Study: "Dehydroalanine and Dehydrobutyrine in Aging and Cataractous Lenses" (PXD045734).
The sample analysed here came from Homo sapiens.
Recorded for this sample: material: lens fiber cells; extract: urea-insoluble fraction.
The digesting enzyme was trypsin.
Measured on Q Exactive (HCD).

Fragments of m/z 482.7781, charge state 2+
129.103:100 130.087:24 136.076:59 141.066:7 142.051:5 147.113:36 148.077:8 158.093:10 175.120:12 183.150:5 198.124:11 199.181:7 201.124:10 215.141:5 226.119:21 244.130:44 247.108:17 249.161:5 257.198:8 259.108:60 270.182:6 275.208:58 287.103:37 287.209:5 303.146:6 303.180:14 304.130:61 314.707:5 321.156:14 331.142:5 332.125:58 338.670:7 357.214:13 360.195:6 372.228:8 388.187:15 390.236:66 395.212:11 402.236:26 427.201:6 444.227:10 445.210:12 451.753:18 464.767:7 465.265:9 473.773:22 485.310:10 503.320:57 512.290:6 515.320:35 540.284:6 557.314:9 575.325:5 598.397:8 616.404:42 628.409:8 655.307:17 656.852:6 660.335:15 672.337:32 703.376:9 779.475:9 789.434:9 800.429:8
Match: [Carbamidomethyl]-QYLLDKK
Estimated confidence: 70%
Alternatives: something unlisted 30%
Measured neutral mass: 963.542 Da
Explained peaks: {"129.103": "y1-H2O", "390.236": "y3", "136.076": "imm. Y", "332.125": "b2-NH3", "275.208": "y2", "503.320": "y4", "244.130": "internal DK", "616.404": "y5", "147.113": "y1", "672.337": "b5-H2O", "130.087": "y1-NH3", "473.773": "prec-H2O++", "321.156": "a2", "357.214": "internal LDK", "445.210": "b3-NH3", "485.310": "y4-H2O", "158.093": "a1", "444.227": "b3-H2O", "779.475": "y6", "557.314": "b4-H2O", "257.198": "y2-H2O", "372.228": "y3-H2O", "800.429": "b6-H2O", "598.397": "y5-H2O", "575.325": "b4", "331.142": "b2-H2O"}